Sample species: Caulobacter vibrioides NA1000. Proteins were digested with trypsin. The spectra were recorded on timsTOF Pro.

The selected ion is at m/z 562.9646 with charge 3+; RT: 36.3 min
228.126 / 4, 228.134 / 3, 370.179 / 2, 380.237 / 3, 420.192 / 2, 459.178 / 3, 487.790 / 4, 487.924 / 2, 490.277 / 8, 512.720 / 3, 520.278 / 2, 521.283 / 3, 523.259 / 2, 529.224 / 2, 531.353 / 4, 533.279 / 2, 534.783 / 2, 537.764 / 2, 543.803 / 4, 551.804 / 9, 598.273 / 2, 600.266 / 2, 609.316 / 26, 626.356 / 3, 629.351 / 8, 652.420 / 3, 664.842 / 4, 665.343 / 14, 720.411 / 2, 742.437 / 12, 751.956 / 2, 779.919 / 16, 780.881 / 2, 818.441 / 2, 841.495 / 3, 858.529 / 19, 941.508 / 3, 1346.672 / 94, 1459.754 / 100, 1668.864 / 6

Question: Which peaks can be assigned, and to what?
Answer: 490.277 y4, 380.237 y6(2+), 858.529 y7, 551.804 y9(2+), 609.316 y10(2+), 1346.672 y11, 1459.754 y12, 779.919 y13(2+), 520.278 y13(3+), 228.134 b3, 629.351 y5-NH3, 742.437 y6-NH3

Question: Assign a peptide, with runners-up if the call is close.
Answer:
  GAVIEDEDVIRPFAR (prob. 99%)